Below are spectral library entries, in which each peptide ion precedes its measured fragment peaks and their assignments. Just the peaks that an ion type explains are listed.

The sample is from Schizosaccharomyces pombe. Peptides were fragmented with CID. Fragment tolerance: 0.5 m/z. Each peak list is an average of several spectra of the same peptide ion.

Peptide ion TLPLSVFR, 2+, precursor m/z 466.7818
187.20 10.5 <a2>
215.20 13.0 <b2>
322.20 3.2 <y2>
359.70 100.0 <y6^2>
457.90 9.7 <precursor-H2O^2>
508.40 4.2 <y4>
621.50 3.7 <y5>
718.40 72.6 <y6>
719.50 1.9 <y6 13C>
ID confidence: 98%

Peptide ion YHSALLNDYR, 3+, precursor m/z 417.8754
284.20 53.3 <y4^2>
286.70 6.5 <b5^2>
334.20 9.2 <b6-H2O^2>
338.30 19.0 <y2>
340.70 24.7 <y5^2>
343.20 87.4 <b6^2>
388.10 7.8 <b3>
397.20 5.5 <y6^2>
400.20 46.6 <b7^2>
453.20 37.6 <y3>
458.00 13.1 <b8^2>
567.30 100.0 <y4>
568.30 20.2 <y4 13C>
572.30 46.6 <b5>
573.30 21.4 <b5 13C>
685.30 24.1 <b6>
686.30 8.6 <b6 13C>
ID confidence: 99%

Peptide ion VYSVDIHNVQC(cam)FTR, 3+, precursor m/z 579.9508
235.10 5.8 <a2>
263.20 8.3 <b2>
486.80 8.3 <y12-H2O^3>
531.30 3.4 <y8^2>
546.40 4.2 <b5-H2O>
564.20 5.2 <b5>
588.00 7.3 <y9^2>
645.40 8.6 <y10^2>
695.10 7.5 <y11^2>
711.40 4.3 <y5>
729.50 15.2 <y12-H2O^2>
738.40 100.0 <y12^2>
819.80 9.6 <y13^2>
ID confidence: 99%

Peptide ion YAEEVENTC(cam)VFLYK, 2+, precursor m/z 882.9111
310.10 16.2 <y2>
423.40 28.3 <y3>
475.40 14.2 <b4-H2O>
493.30 11.6 <b4>
570.30 44.5 <y4>
592.30 23.3 <b5>
701.40 18.9 <y11^2>
721.50 21.1 <b6>
765.90 14.6 <y12^2>
818.30 10.9 <b7-NH3>
829.50 41.3 <y6>
830.40 12.3 <y6 13C>
874.00 40.2 <precursor-H2O^2>
919.50 16.8 <b8-NH3>
930.50 26.5 <y7>
931.50 11.2 <y7 13C>
1026.50 12.4 <y8-H2O>
1027.50 17.8 <y8-NH3>
1044.60 51.9 <y8>
1045.60 14.6 <y8 13C>
1155.50 17.5 <y9-H2O>
1156.50 24.6 <y9-NH3>
1173.60 100.0 <y9>
1174.60 31.9 <y9 13C>
1177.60 13.7 <b10-H2O>
1195.40 15.2 <b10>
1196.60 13.0 <b10 13C>
1272.60 40.7 <y10>
1273.60 12.9 <y10 13C>
1324.60 14.6 <b11-H2O>
1325.70 16.2 <b11-NH3>
1342.60 21.1 <b11>
1401.50 13.1 <y11>
1438.70 14.4 <b12-NH3>
1455.60 20.0 <b12>
1456.50 16.6 <b12 13C>
1600.70 17.5 <b13-H2O>
1618.60 21.2 <b13>
1619.70 17.2 <b13 13C>
ID confidence: 99%